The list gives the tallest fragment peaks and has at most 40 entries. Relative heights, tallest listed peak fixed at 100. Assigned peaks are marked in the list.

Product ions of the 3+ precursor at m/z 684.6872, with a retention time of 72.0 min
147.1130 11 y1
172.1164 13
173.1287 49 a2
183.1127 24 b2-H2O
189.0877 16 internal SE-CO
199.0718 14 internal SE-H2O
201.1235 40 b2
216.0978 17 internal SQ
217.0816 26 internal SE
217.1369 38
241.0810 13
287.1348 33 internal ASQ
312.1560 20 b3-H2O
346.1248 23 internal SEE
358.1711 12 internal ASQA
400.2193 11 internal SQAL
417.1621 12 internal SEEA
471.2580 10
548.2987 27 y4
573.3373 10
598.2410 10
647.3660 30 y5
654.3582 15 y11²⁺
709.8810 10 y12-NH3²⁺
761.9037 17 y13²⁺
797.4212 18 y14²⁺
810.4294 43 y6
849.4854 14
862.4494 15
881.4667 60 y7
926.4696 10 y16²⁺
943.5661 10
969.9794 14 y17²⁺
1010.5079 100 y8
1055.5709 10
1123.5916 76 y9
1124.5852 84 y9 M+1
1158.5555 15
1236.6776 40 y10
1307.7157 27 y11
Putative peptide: LSEEASQALIEAYVNMRK (prob. 99%)
Mods: none; Elemental formula: C88H146N24O30S; Mass error: +2.0 ppm; Matched intensity: 85%; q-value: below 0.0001; From protein: DNA replication licensing factor MCM4 (Mcm4, P49717); Protein's organism: Mus musculus; Residues the ladder does not order: S6-Q7, N15-R17

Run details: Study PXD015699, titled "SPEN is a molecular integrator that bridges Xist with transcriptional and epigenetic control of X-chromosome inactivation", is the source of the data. Sample origin: Mus musculus. Recorded for this sample: material: nuclear extract; extract: GFP-trap immunoprecipitate. Digestion was done with trypsin. Measured on Q Exactive HF-X (HCD).